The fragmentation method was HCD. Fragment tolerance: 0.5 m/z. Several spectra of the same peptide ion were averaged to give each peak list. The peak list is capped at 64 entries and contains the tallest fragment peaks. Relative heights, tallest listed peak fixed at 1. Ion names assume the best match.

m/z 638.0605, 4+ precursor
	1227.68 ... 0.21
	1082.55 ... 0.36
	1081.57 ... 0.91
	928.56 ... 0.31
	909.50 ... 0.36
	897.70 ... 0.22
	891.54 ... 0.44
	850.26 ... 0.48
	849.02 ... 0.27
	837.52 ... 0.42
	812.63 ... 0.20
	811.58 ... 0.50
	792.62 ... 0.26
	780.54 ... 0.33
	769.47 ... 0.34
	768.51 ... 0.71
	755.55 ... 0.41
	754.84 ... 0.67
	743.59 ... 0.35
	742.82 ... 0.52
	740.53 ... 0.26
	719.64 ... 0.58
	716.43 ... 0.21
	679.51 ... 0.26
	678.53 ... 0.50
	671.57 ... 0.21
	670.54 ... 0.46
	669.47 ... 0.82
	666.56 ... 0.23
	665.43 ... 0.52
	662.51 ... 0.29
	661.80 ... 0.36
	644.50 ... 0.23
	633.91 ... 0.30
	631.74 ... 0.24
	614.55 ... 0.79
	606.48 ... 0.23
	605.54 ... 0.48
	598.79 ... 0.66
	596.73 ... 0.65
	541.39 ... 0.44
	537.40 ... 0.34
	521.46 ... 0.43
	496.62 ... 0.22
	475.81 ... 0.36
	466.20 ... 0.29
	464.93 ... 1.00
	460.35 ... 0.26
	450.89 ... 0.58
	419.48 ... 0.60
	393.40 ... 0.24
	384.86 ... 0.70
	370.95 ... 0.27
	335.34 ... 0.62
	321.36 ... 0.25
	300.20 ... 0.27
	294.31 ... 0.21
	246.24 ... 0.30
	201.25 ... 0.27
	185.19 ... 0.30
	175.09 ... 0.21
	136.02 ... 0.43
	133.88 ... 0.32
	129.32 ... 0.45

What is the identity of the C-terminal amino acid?
K, lysine.

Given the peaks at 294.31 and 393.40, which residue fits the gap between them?
The peaks are 99.09 apart, matching valine (V) with residue mass 99.07.

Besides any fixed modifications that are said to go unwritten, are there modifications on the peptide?
Yes. Mods: carbamidomethylation on C7.

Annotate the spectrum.
466.20 -> y3 +YRK; 537.40 -> y4 +A; 665.43 -> y5 +Q; 780.54 -> y6 +D; 909.50 -> y7 +E; 1081.57 -> y9 +GD; 605.54 -> y10(2+) +Q; 661.80 -> y11(2+) +L; 719.64 -> y12(2+) +D; 754.84 -> y13(2+) +A; 811.58 -> y14(2+) +L; 891.54 -> y15(2+) +C[Carbamidomethyl]; 294.31 -> b2 +HR; 393.40 -> b3 +V; 669.47 -> b5 +FE; 335.34 -> b5(2+); 768.51 -> b6 +V; 384.86 -> b6(2+); 928.56 -> b7 +C[Carbamidomethyl]; 464.93 -> b7(2+); 521.46 -> b8(2+) +L; 1227.68 -> b10 +AD; 614.55 -> b10(2+); 740.53 -> a6; 541.39 -> y14(3+) or y9(2+); 633.91 -> precursor-18(4+); 136.02 -> immonium Y; 666.56 -> y5 iso1; 670.54 -> b5 iso1; 769.47 -> b6 iso1; 1082.55 -> y9 iso1

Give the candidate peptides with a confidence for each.
1. HRVFEVC[Carbamidomethyl]LADLQGDEDQAYRK [almost certain]